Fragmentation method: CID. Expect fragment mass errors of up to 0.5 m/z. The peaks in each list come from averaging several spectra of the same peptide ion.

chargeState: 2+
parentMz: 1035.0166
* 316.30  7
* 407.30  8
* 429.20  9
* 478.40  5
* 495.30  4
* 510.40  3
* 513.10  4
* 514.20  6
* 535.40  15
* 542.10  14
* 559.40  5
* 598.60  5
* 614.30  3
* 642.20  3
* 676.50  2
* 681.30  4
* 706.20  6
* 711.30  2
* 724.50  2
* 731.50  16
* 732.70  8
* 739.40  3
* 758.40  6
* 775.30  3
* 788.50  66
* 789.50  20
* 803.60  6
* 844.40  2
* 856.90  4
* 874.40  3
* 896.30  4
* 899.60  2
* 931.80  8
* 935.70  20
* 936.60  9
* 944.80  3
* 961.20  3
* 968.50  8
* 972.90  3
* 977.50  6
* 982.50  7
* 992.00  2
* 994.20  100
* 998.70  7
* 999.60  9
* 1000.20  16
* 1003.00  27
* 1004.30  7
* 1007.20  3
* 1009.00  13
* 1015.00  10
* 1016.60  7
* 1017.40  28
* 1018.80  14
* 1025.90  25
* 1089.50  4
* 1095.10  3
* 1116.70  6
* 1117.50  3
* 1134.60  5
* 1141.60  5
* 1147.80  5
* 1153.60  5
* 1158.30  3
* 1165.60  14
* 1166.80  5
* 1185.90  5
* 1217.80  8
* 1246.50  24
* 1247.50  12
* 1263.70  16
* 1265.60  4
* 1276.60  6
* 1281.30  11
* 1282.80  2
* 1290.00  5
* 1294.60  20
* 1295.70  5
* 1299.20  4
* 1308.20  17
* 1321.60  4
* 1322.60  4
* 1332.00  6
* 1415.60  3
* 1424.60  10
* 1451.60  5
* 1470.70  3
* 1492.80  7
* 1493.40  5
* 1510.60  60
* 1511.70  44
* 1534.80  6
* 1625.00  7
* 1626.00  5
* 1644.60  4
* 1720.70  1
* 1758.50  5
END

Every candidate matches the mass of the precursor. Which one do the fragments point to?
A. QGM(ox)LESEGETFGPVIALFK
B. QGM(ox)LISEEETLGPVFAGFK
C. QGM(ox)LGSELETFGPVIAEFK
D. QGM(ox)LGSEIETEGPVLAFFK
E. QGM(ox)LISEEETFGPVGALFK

E

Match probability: 99%
Annotated peaks:
m/z 407.30: y3
m/z 429.20: b4-NH3
m/z 478.40: y4
m/z 535.40: y5
m/z 542.10: b5-NH3
m/z 559.40: b5
m/z 731.50: y7
m/z 758.40: b7-NH3
m/z 775.30: b7
m/z 788.50: y8
m/z 789.50: y8 isotope
m/z 935.70: y9
m/z 936.60: y9 isotope
m/z 1025.90: parent-H2O++
m/z 1134.60: b10
m/z 1165.60: y11
m/z 1263.70: b11-H2O
m/z 1276.60: y12-H2O
m/z 1294.60: y12
m/z 1295.70: y12 isotope
m/z 1321.60: b12-NH3
m/z 1322.60: b12-NH3 isotope
m/z 1492.80: y14-H2O
m/z 1510.60: y14
m/z 1511.70: y14 isotope
m/z 1534.80: b14